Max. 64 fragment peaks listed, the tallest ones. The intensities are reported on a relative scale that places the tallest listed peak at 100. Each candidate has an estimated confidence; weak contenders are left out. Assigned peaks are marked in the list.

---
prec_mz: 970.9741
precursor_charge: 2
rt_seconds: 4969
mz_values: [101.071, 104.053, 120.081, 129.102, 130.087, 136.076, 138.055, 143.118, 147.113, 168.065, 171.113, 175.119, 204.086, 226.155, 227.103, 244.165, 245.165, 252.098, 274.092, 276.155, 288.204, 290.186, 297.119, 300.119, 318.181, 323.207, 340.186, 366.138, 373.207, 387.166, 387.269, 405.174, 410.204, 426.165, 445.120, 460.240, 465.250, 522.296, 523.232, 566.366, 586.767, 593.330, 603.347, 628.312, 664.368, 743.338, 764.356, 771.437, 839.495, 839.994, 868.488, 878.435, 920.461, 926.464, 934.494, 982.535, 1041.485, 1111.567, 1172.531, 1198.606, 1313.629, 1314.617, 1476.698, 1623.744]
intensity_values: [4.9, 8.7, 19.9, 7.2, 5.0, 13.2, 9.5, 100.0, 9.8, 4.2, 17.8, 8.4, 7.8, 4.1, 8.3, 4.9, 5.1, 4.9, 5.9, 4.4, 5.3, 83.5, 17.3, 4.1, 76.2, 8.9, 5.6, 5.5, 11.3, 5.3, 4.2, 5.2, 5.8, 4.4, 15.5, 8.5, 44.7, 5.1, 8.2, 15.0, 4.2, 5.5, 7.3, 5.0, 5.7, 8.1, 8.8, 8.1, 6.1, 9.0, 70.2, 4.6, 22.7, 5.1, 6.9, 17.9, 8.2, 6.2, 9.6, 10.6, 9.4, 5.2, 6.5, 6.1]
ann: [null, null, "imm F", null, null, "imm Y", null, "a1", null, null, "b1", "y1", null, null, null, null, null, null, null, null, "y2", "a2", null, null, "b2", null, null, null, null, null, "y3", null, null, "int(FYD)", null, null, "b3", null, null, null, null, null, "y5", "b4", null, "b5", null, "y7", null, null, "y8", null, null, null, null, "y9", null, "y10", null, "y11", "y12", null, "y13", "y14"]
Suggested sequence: (cam)-IFFYDSENPPASEVLR
Match confidence: fairly confident
Chemical formula: C89H129N21O28 | Backbone bonds with an ion: 13 of 15 | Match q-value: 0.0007 | From protein: Serum paraoxonase/arylesterase 1 (PON1, P27169) | Location: 291-306 | Order not shown by the fragments: P10-A11, S12-E13

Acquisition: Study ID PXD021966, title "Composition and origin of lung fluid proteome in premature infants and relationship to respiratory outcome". The sample was prepared from Homo sapiens. Conditions of this sample: material: blood plasma; clinical group: intubated premature infant with lung injury. Peptides were generated by digestion with trypsin. The instrument in this experiment was Q Exactive; ions were fragmented by HCD.